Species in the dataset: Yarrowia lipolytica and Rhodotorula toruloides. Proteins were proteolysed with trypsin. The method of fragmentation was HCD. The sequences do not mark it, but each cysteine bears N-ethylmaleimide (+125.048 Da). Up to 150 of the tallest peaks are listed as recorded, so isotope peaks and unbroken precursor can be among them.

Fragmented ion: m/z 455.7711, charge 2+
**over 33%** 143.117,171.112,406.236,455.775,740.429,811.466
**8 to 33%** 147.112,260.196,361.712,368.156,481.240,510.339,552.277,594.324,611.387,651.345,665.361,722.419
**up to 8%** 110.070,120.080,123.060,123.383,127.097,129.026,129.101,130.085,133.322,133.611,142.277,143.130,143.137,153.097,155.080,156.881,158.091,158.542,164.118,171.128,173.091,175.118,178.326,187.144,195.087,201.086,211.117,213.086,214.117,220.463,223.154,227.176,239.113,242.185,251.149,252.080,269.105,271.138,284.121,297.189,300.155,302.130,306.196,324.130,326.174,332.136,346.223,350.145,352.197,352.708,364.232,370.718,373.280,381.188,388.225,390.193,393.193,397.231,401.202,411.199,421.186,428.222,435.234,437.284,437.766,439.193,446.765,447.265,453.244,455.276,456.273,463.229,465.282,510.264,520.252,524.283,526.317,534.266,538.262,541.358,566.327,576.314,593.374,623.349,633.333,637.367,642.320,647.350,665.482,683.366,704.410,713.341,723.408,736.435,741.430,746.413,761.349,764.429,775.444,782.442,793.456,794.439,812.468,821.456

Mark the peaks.
147.11,y1
260.20,y2
373.28,y3
510.34,y4
611.39,y5
306.20,y5++
740.43,y6
370.72,y6++
811.47,y7
406.24,y7++
171.11,b2
300.16,b3
401.20,b4
538.26,b5
651.35,b6
326.17,b6++
764.43,b7
129.10,y1-H2O
130.09,y1-NH3
242.19,y2-H2O
593.37,y5-H2O
297.19,y5-H2O++
722.42,y6-H2O
723.41,y6-NH3
361.71,y6-H2O++
793.46,y7-H2O
794.44,y7-NH3
397.23,y7-H2O++
520.25,b5-H2O
633.33,b6-H2O
746.41,b7-H2O
143.12,a2
510.26,a5
623.35,a6
736.44,a7
446.77,parent-H2O++
173.09,internal-AE-CO
201.09,internal-AE
211.12,internal-TH-CO
223.15,internal-HI-CO
227.18,internal-IL
239.11,internal-TH
251.15,internal-HI
350.15,internal-ETH-H2O
352.20,internal-THI
364.23,internal-HIL
368.16,internal-ETH
439.19,internal-AETH
465.28,internal-THIL
481.24,internal-ETHI
110.07,imm. H
447.27,parent-H2O++ 13C
741.43,y6 13C
812.47,y7 13C

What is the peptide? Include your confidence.
1. VAETHILK (99%)

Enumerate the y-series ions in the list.
y1, y2, y3, y4, y5, y6 and y7.

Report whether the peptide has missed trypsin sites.
No missed cleavages.